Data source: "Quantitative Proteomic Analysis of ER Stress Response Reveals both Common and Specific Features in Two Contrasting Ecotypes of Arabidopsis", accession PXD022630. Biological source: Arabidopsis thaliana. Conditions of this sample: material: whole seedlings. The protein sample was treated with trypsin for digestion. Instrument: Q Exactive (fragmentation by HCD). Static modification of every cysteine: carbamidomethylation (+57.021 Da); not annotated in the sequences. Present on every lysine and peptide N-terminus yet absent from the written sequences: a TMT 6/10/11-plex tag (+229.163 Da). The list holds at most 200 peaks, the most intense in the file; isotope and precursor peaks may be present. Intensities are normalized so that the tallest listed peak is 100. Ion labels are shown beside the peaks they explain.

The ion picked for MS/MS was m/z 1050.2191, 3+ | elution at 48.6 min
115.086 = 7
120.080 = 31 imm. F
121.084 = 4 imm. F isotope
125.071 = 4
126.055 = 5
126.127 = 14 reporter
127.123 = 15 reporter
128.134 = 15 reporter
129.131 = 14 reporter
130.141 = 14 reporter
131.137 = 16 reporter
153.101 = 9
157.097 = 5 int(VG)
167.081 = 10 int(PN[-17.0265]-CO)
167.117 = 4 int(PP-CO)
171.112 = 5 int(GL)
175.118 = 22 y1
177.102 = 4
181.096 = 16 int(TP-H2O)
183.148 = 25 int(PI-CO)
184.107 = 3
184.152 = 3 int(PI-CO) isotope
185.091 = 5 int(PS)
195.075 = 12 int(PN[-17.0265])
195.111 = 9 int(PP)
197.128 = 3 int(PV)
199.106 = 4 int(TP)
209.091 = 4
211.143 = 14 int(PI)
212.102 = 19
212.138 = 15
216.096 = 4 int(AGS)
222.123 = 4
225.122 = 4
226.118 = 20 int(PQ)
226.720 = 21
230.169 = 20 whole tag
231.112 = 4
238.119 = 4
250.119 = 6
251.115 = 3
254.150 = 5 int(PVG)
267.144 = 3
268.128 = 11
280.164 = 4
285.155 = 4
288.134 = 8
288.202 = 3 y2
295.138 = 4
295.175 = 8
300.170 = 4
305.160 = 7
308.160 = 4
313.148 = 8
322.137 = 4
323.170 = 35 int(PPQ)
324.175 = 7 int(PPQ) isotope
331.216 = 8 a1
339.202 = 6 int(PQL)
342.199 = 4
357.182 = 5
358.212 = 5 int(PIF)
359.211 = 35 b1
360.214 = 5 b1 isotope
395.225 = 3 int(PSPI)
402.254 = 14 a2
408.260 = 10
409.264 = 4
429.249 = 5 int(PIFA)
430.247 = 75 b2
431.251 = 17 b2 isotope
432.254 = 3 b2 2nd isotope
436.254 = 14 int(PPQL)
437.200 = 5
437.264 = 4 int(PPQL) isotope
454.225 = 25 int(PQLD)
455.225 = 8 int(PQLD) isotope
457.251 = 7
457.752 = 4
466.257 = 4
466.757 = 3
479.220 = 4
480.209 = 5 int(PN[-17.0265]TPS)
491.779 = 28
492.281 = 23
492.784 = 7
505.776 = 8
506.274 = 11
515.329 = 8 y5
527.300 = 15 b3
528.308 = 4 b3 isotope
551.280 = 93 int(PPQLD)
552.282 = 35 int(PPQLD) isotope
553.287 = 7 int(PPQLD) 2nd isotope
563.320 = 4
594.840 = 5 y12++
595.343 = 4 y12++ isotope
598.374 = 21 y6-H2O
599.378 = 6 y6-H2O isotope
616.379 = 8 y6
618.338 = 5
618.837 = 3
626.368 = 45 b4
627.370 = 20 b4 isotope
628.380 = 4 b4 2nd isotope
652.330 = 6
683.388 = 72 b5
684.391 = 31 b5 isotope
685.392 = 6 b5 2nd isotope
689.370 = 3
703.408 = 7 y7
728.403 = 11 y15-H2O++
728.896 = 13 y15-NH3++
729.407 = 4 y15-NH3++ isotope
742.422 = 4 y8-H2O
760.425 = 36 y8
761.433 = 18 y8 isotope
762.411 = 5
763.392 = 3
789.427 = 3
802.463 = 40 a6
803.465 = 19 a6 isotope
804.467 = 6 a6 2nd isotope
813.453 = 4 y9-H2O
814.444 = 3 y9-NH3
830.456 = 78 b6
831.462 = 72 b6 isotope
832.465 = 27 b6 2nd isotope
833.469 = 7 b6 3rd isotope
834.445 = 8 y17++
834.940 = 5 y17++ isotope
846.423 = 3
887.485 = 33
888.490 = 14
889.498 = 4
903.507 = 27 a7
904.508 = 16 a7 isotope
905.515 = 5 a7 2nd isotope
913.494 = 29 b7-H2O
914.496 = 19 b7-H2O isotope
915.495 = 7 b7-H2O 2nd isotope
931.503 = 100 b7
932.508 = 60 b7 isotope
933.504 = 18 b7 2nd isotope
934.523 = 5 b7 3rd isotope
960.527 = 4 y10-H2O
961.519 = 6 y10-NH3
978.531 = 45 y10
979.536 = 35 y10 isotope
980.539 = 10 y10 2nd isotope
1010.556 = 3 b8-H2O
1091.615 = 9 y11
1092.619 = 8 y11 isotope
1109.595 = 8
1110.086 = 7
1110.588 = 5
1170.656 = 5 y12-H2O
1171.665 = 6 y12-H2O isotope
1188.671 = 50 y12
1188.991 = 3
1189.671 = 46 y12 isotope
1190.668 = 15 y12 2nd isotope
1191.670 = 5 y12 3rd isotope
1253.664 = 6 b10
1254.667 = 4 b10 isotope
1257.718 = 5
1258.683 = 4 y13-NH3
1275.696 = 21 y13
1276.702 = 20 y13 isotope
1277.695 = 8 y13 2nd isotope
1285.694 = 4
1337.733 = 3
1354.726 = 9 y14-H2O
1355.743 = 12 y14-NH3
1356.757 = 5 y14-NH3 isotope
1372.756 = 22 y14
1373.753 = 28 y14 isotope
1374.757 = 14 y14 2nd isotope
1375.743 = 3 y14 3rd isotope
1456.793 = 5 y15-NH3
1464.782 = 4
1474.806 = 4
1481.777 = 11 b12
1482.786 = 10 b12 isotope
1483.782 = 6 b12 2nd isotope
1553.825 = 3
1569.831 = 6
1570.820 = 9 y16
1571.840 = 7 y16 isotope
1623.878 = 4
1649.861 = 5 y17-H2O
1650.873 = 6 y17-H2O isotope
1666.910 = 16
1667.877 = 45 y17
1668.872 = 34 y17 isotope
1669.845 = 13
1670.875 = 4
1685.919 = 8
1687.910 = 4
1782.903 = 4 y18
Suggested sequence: EAPVGFTPPQLDPN[-17.0265]TPSPIFAGSTGGLLR
Probability correct: 0.70
Runners-up: something else (confidence 0.30)
Neutral mass: 3147.635 Da